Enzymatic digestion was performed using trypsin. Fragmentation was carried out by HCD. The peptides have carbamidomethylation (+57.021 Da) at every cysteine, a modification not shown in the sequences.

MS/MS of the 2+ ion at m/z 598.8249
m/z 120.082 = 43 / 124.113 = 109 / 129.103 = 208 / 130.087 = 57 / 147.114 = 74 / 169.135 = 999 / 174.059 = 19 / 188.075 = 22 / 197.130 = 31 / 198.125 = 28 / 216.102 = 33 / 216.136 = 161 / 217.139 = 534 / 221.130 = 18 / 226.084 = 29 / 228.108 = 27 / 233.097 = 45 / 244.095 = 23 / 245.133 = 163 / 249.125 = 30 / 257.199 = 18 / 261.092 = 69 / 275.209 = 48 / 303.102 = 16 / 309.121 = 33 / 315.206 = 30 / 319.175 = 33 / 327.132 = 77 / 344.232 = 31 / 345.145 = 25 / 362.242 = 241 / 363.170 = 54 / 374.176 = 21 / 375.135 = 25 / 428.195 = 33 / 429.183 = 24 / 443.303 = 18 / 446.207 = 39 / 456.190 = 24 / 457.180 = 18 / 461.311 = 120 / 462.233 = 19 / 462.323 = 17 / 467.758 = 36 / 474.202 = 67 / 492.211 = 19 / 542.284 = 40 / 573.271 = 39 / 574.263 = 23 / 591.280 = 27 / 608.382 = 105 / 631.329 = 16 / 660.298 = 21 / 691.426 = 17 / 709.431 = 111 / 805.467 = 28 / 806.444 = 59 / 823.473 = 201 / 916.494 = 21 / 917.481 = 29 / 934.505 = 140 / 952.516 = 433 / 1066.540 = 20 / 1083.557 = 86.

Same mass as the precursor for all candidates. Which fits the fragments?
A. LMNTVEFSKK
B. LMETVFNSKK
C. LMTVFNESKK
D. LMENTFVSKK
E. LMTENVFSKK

It's D: LMENTFVSKK.

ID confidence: firm
Assignments: 147.114 y1 +K, 275.209 y2 +K, 362.242 y3 +S, 461.311 y4 +V, 608.382 y5 +F, 709.431 y6 +T, 823.473 y7 +N, 952.516 y8 +E, 1083.557 y9 +M, 542.284 y9 2+, 245.133 b2 +LM, 374.176 b3 +E, 129.103 y1-H2O, 130.087 y1-NH3, 257.199 y2-H2O, 344.232 y3-H2O, 443.303 y4-H2O, 805.467 y7-H2O, 806.444 y7-NH3, 934.505 y8-H2O, 467.758 y8-H2O 2+, 1066.540 y9-NH3, 217.139 a2, 198.125 int. SK-H2O, 216.136 int. SK, 221.130 int. TF-CO, 226.084 int. EN-H2O, 233.097 int. ME-CO, 244.095 int. EN, 249.125 int. TF, 261.092 int. ME, 315.206 int. VSK, 327.132 int. ENT-H2O, 345.145 int. ENT, 363.170 int. NTF, 375.135 int. MEN, 492.211 int. ENTF, 120.082 imm F